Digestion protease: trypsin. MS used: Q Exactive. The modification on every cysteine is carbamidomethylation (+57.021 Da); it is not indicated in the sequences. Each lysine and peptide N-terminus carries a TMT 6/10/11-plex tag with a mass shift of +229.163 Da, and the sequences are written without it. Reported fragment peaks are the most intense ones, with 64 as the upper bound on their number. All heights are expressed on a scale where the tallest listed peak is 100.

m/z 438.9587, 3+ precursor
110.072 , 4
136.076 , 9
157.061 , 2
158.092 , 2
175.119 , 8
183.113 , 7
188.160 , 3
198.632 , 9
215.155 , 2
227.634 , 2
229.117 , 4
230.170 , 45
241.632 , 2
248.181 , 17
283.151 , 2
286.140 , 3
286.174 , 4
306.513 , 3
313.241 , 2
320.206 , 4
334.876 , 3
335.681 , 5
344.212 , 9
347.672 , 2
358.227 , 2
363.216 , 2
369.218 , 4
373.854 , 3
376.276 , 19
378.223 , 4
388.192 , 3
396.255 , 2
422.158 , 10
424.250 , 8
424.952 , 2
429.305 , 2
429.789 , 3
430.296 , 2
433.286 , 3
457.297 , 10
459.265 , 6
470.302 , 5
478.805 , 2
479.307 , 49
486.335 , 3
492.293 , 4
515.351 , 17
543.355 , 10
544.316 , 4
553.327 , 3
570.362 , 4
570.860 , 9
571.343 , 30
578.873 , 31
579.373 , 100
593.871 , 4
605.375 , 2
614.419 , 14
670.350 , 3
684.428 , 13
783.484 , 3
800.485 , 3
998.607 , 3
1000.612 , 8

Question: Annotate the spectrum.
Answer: y1 at 376.28, y5++ at 429.79, y6++ at 486.34, b1 at 344.21, b2 at 457.30, b3 at 571.34, b4 at 684.43, b5 at 783.48, b6++ at 470.30, y2-NH3 at 515.35, y3-NH3 at 614.42, b3-H2O at 553.33, a2 at 429.31, a3 at 543.36, precursor-NH3+++ at 433.29, tag ion at 230.17

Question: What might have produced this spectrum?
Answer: NINIVRK - 99%

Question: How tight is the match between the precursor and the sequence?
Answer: The calculated m/z comes out at 438.9589, for an error of -0.5 ppm.

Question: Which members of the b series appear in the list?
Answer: b1, b2, b3, b4, b5 and b6.

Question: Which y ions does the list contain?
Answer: y1, y5 and y6.